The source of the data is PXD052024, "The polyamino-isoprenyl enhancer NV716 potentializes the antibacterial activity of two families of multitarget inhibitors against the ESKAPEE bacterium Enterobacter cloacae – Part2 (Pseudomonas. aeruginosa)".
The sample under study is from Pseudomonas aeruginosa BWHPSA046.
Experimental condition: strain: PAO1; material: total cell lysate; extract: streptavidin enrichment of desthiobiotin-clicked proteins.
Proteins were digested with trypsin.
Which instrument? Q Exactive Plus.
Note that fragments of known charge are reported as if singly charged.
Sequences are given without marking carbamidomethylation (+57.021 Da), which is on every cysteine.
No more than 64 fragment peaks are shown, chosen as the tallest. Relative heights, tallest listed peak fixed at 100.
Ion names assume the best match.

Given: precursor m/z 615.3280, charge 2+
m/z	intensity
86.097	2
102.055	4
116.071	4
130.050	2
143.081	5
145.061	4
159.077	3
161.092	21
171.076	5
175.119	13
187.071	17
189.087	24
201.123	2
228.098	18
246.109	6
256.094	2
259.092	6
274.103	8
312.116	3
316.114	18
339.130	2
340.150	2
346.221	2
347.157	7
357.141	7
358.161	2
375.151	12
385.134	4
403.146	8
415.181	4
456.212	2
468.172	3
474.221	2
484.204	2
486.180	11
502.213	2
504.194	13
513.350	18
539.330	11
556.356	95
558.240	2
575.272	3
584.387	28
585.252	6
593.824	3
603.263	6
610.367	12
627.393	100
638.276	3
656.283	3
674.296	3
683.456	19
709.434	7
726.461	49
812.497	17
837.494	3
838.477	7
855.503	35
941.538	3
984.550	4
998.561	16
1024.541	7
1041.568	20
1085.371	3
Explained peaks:
  175.119 y1
  346.221 y2
  556.356 y4
  627.393 y5
  726.461 y6
  855.503 y7
  984.550 y8
  1041.568 y9
  189.087 b2
  246.109 b3
  375.151 b4
  504.194 b5
  603.263 b6
  674.296 b7
  539.330 y4-17
  610.367 y5-17
  709.434 y6-17
  837.494 y7-18
  838.477 y7-17
  1024.541 y9-17
  171.076 b2-18
  228.098 b3-18
  357.141 b4-18
  486.180 b5-18
  585.252 b6-18
  656.283 b7-18
  161.092 a2
  347.157 a4
  145.061 int SG
  159.077 int GE-28
  187.071 int GE
  256.094 int SGE-18
  259.092 int EE
  274.103 int SGE
  316.114 int GEE
  340.150 int EEV-18
  358.161 int EEV
  403.146 int SGEE
  415.181 int GEEV
  86.097 imm(L/I)
  102.055 imm(E)
Plausible peptides:
1) TSGEEVAPLK(carb)R, high, 90%
Modifications: carbamylation on K10; Matched intensity: 80%; Bonds covered: 8 of 10; Neutral mass: 1228.641 Da